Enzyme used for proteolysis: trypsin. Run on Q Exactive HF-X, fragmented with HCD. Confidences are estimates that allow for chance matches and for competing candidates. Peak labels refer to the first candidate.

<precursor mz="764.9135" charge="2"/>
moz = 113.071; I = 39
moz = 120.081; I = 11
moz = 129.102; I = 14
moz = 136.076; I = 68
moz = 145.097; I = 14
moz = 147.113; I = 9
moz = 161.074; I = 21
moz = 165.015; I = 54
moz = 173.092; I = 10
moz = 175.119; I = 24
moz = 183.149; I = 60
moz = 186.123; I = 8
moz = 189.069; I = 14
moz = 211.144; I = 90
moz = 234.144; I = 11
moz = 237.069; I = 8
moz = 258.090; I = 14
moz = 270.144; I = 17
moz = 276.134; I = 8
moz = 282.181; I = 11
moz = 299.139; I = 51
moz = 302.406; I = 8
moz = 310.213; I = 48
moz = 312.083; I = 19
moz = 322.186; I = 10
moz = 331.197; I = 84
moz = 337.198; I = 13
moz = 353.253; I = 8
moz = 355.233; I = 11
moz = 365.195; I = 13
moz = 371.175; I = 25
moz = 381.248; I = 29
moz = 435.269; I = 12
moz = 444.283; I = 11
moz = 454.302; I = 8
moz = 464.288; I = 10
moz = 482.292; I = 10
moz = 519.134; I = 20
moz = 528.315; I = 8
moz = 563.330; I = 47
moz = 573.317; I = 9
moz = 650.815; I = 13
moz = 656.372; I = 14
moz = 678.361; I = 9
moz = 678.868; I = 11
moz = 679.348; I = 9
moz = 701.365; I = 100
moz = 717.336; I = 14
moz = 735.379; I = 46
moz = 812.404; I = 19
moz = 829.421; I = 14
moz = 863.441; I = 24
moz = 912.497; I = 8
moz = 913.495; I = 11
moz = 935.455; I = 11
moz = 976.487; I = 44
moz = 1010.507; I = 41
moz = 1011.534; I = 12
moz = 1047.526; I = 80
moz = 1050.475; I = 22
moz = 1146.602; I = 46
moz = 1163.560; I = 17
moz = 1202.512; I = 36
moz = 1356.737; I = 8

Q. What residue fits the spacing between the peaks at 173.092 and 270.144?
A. That is a gap of 97.052, so it matches proline (P) (residue mass 97.053).

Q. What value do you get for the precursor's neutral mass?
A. It comes to 1527.812 Da, via (m/z − 1.00728) × 2.

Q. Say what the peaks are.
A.
147.113  y(1)
234.144  y(2)
331.197  y(3)
444.283  y(4)
701.365  y(6)
829.421  y(7)
976.487  y(8)
1047.526  y(9)
1146.602  y(10)
1356.737  y(12)
678.868  y(12) 2+
173.092  b(2)
270.144  b(3)
482.292  b(5)
129.102  y(1)-H2O
812.404  y(7)-NH3
464.288  b(5)-H2O
145.097  a(2)
454.302  a(5)
282.181  int(APL)
310.213  int(PLV)
371.175  int(PC[+57.0215]I)
381.248  int(APLV)
528.315  int(PLVAF)
656.372  int(PLVAFQ)
120.081  imm F

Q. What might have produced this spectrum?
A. TAPLVAFQPC[+57.0215]IPSK
Confidence: 99%

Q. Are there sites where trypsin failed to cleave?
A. Zero.